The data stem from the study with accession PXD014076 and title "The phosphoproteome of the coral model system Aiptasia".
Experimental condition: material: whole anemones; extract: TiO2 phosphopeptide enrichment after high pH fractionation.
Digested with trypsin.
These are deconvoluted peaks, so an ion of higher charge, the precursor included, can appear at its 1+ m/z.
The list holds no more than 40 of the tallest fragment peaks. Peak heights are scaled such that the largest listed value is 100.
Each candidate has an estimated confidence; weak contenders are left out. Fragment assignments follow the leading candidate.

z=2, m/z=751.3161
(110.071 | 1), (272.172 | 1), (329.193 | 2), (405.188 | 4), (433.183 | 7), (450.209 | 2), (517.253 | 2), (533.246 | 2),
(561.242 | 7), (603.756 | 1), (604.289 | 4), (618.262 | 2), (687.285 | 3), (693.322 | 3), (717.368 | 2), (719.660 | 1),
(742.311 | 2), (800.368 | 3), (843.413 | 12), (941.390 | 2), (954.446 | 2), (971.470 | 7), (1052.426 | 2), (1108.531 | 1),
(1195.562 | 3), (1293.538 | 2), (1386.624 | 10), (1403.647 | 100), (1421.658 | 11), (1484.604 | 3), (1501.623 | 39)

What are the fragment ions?
- y2, 272.172
- y3, 329.193
- y5, 517.253
- y6, 604.289
- y7, 717.368
- y9, 941.390
- y11++, 603.756
- y12, 1293.538
- b4, 433.183
- b5, 561.242
- b6, 618.262
- y9-H3PO4, 843.413
- y10-H3PO4, 971.470
- y10-NH3, 1052.426
- y11-H3PO4, 1108.531
- y12-H3PO4, 1195.562
- b7-H3PO4, 687.285
- b8-H3PO4, 800.368
- a4, 405.188
- a5, 533.246
- p-H2O++, 742.311
- p, 1501.623
- internal PSHQ, 450.209
- Imm-H, 110.071

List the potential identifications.
1. (-17.03)-QPSHQGS(+79.97)ISGMGPR, probability 0.99

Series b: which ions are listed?
b4, b5 and b6.

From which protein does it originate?
G-protein coupled receptors family 1 profile domain-containing protein (A0A913X7H3), residues 374 to 387.

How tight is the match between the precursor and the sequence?
Referenced to the computed m/z of 751.3163, the error is -0.3 ppm.